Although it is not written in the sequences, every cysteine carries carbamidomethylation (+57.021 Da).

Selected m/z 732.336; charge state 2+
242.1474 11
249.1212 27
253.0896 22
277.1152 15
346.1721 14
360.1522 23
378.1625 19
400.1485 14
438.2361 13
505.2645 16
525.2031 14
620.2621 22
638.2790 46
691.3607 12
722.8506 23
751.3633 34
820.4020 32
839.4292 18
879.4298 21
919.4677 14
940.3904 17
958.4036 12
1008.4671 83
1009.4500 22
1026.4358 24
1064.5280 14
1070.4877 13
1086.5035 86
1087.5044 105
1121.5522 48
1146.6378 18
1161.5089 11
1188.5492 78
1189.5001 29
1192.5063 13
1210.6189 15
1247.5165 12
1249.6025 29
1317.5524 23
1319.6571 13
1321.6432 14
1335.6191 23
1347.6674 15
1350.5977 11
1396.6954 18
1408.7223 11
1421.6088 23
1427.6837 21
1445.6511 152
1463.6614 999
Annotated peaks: nothing assigned
ID: unidentified

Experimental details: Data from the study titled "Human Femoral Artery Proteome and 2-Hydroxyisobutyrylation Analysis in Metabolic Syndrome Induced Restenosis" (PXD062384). The sample was prepared from Homo sapiens. Digestion was done with trypsin. Acquisition instrument: timsTOF Pro. Multiply charged fragments may be listed at their singly charged m/z, since the data were charge-deconvoluted.